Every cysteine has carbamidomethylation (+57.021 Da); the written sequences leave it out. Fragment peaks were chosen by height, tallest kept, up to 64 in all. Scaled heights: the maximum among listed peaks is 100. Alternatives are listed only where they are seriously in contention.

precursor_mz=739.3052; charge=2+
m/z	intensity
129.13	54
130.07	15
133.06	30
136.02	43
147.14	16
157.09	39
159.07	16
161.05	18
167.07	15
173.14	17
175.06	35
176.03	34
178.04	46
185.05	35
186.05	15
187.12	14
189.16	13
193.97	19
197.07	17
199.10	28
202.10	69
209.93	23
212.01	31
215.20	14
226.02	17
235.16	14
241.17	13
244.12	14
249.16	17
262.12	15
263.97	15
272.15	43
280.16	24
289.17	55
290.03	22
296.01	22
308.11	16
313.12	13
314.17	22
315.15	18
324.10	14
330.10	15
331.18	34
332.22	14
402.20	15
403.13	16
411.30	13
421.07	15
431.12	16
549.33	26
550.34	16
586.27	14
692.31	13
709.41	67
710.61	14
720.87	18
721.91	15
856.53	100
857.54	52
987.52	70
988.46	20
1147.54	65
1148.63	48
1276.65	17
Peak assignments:
- 157.09: y1-H2O
- 175.06: y1
- 185.05: b2-NH3
- 202.10: b2
- 272.15: y2-NH3
- 289.17: y2
- 313.12: b3-H2O
- 314.17: b3-NH3
- 331.18: b3
- 402.20: y3
- 549.33: y4
- 709.41: y5
- 856.53: y6
- 857.54: y6 13C
- 987.52: y7
- 988.46: y7 13C
- 1147.54: y8
- 1148.63: y8 13C
- 1276.65: y9
Sequence: SNECMFCFLNR
Estimated confidence: very high
Modified residues: only the fixed ones
Formula: C61H92N18O19S3
Theoretical neutral mass: 1476.5948 Da
Mass error: +0.7 ppm
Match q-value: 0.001
Measured neutral mass: 1476.596 Da
Specificity: one end was not made by the enzyme
Stretches of unproven order: S1-N2

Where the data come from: Enzymatic digestion was performed using trypsin. The fragments were produced by HCD. Fragments were measured at unit resolution, so match them within 0.5 m/z.